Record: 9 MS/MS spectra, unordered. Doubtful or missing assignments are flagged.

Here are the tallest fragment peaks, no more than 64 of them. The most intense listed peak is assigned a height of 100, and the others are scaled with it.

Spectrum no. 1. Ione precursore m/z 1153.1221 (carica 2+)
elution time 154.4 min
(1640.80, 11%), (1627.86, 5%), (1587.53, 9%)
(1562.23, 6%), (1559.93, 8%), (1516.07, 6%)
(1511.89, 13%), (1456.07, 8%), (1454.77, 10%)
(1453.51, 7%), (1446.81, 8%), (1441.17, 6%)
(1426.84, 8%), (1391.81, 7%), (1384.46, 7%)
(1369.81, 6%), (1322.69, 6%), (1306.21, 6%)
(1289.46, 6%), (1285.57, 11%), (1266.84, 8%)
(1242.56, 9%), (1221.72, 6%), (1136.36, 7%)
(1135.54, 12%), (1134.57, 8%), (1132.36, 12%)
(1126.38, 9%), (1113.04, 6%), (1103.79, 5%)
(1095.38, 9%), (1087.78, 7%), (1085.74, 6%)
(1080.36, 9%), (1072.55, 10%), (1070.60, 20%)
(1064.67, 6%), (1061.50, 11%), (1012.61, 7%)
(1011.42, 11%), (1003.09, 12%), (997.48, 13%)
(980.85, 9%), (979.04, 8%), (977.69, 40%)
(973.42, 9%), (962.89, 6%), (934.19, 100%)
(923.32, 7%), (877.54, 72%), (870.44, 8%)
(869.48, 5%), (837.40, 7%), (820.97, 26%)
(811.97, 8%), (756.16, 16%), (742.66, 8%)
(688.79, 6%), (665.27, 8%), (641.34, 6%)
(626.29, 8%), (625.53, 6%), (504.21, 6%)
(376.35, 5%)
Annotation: no assignments
Proposed peptide: unidentified

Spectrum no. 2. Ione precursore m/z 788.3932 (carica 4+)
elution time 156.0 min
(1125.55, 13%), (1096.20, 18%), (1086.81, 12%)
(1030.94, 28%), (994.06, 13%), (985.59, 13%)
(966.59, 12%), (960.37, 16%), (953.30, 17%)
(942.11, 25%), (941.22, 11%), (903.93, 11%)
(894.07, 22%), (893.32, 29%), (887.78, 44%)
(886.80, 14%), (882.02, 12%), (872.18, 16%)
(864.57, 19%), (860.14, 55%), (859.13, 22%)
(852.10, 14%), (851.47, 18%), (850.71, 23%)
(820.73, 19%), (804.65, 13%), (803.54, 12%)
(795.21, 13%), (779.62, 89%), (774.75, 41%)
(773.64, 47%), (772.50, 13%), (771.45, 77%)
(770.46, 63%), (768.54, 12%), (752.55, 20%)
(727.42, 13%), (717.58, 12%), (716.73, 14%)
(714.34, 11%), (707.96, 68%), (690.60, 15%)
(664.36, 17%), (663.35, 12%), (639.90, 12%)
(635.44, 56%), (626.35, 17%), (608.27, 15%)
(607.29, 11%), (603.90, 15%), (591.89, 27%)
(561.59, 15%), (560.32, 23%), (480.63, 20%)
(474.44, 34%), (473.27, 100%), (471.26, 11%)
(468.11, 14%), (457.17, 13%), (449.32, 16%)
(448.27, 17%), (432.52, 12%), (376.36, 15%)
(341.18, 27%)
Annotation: no assignments
Proposed peptide: unassigned

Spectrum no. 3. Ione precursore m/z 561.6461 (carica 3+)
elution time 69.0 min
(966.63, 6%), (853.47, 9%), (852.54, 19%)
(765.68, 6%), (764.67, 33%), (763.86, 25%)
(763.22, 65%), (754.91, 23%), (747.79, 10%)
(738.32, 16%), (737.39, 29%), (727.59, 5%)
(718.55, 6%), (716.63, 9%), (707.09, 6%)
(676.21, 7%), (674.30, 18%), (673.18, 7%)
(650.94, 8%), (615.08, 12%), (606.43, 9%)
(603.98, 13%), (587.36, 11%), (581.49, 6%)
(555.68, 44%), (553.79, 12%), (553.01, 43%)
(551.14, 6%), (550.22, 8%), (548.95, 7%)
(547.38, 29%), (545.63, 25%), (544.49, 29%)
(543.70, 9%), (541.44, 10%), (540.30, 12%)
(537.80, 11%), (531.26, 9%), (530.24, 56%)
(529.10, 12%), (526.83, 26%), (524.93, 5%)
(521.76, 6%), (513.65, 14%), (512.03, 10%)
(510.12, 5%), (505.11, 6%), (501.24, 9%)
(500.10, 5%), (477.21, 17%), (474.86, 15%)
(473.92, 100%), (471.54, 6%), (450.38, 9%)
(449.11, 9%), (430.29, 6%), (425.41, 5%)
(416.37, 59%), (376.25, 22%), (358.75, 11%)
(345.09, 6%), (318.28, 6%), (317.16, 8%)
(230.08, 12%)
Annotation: b4++ at 473.92 | b3++ at 416.37 | b5-H2O++ at 530.24 | precursor-H2O+++ at 555.68 | y4+ at 737.39 | y1+ at 376.25 | y5+ at 852.54 | y2+ at 477.21 | y4+ iso1 at 738.32 | b6++ at 603.98 | b2++ at 358.75 | b1+ at 587.36 | b2+ at 716.63 | y5+ iso1 at 853.47 | y3+ at 606.43 | y7++ at 548.95
Proposed peptide: [+229.1629]-K[+229.1629]EDDMETK[+229.1629] (prob. 90%)

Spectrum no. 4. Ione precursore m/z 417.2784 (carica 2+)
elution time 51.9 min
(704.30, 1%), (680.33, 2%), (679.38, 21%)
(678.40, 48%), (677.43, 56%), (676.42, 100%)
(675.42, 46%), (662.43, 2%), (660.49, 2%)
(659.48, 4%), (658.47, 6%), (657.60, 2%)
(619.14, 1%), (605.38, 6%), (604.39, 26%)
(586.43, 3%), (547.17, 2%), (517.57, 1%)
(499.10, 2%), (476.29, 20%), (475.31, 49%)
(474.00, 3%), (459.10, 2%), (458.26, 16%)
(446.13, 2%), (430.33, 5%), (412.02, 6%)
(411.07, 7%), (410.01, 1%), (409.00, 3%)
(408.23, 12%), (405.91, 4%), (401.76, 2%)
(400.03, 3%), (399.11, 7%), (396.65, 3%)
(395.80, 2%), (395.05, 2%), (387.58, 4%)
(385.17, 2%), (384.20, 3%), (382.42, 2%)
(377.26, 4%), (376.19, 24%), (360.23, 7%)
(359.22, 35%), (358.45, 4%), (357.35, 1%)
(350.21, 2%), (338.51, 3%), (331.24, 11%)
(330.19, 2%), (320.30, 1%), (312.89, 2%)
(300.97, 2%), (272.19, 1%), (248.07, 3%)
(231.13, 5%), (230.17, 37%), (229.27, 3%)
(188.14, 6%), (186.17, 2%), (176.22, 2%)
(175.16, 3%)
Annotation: no assignments
Proposed peptide: unknown

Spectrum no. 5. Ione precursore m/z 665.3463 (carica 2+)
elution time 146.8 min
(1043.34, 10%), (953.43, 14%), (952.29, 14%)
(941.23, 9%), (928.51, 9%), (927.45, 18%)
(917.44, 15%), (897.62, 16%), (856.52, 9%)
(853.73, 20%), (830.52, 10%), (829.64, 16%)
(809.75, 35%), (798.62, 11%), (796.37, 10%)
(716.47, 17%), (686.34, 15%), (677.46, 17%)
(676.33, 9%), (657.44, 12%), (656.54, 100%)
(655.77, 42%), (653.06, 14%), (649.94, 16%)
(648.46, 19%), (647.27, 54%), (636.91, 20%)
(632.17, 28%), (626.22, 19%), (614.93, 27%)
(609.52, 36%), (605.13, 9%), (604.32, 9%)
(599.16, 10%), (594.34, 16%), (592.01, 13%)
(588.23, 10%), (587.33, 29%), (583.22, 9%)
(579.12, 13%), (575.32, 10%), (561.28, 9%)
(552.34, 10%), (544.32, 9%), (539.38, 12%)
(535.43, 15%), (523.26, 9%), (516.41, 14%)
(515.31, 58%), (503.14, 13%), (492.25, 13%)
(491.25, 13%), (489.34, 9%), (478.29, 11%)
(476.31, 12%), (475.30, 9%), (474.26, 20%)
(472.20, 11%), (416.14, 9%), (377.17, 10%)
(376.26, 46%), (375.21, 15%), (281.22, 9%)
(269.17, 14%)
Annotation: precursor-H2O++ at 656.54 | y5+ at 587.33 | y4+ at 474.26 | b8+ at 927.45 | y6+ at 716.47 | y5+ iso1 at 588.23 | b8+ iso1 at 928.51
Proposed peptide: [+42.0106]-MQQALELALDR (prob. 30%); else none of these (prob. 70%)

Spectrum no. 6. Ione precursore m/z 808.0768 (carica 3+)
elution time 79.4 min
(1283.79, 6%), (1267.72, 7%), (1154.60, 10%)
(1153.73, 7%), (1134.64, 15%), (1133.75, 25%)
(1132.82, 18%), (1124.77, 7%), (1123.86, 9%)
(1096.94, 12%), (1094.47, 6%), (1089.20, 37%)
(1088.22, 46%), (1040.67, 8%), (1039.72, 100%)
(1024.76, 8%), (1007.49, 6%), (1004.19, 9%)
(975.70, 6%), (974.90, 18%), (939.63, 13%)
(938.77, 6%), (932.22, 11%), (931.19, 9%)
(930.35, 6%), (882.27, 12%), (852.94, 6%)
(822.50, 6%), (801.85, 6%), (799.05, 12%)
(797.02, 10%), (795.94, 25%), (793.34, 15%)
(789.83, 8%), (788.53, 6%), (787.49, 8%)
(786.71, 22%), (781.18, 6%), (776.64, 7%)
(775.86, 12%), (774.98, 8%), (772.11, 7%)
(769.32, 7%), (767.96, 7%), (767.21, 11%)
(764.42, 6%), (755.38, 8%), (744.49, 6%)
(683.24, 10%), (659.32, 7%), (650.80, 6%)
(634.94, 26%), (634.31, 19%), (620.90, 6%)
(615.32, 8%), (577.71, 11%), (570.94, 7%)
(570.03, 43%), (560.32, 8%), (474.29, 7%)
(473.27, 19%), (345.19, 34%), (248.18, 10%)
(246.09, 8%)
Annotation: no assignments
Proposed peptide: none found

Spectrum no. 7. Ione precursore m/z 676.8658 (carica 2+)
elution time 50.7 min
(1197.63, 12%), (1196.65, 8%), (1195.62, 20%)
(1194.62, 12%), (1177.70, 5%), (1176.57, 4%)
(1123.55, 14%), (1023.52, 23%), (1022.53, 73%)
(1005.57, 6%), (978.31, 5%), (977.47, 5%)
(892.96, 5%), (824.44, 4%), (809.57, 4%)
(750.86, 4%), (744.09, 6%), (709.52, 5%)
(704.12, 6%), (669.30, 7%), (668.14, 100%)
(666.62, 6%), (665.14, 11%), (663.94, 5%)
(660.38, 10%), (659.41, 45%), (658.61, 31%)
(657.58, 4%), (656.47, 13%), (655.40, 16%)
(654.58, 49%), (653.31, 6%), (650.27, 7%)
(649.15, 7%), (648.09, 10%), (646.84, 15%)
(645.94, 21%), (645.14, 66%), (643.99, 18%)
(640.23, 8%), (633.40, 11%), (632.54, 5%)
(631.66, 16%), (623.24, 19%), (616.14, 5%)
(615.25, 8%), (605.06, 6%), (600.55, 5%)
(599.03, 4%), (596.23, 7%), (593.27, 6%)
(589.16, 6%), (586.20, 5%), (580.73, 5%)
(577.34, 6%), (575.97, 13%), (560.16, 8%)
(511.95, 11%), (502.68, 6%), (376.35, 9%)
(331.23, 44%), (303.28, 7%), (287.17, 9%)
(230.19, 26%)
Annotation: precursor-H2O++ at 668.14 | y7+ at 1022.53 | b1+ at 331.23 | y7+ iso1 at 1023.52 | y7++ at 511.95 | y1+ at 376.35 | a1+ at 303.28 | y3+ at 577.34 | y7-NH3+ at 1005.57 | b7+ at 977.47 | y5+ at 824.44
Proposed peptide: [+229.1629]-TPTC[+57.0215]SSNK[+229.1629] (prob. 60%); else none of these (prob. 40%)

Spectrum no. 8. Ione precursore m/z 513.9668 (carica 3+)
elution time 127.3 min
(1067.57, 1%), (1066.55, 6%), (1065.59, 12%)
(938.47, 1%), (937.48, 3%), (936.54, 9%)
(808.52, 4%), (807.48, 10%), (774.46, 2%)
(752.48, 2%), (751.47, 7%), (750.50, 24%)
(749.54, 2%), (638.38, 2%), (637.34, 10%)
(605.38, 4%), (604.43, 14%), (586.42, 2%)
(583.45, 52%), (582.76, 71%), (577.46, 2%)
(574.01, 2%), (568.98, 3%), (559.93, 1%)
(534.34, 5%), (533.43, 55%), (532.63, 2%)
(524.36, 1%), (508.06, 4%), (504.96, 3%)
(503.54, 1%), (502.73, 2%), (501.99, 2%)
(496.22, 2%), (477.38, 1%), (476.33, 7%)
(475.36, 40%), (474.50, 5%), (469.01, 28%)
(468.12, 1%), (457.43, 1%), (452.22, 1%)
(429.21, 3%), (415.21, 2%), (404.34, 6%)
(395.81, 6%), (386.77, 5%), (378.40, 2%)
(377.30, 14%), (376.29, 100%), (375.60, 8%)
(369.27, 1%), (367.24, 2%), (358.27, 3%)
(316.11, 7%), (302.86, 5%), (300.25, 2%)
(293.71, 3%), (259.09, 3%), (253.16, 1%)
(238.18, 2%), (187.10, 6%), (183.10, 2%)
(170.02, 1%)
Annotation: no assignments
Proposed peptide: no reliable match

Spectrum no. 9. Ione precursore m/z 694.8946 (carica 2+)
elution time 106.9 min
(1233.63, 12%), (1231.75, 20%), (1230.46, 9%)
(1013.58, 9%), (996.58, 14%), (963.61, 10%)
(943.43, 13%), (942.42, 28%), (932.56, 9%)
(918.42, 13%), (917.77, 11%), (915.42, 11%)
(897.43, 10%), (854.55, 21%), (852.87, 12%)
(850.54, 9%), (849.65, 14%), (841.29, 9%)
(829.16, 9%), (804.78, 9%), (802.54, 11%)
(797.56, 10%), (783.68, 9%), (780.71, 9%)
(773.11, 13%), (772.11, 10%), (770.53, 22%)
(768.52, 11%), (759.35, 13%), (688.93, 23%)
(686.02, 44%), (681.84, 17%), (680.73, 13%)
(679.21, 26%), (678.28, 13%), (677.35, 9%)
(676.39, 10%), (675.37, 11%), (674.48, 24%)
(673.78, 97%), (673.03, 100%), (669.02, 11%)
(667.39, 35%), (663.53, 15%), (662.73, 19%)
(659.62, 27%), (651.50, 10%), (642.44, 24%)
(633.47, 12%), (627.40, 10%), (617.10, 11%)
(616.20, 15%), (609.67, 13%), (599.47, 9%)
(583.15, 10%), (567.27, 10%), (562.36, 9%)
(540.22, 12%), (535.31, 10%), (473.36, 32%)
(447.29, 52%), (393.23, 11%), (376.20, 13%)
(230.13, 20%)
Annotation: no assignments
Proposed peptide: unknown

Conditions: Material from Homo sapiens was analysed. The study used BioID2 proximity labeling in intact cells to find proteins that selectively interact with the GTP-bound (active) form of Gαi1. Biotinylated proteins from cells expressing BioID2-tagged Gαi1 constructs, including a constitutively active mutant, were compared by TMT 10-plex quantitative proteomics. All conditions are multiplexed in one pooled, fractionated sample. enzyme=trypsin. The instrument was Orbitrap Fusion, and the fragmentation method was CID. Low-resolution MS/MS; allow 0.5 m/z on fragment masses.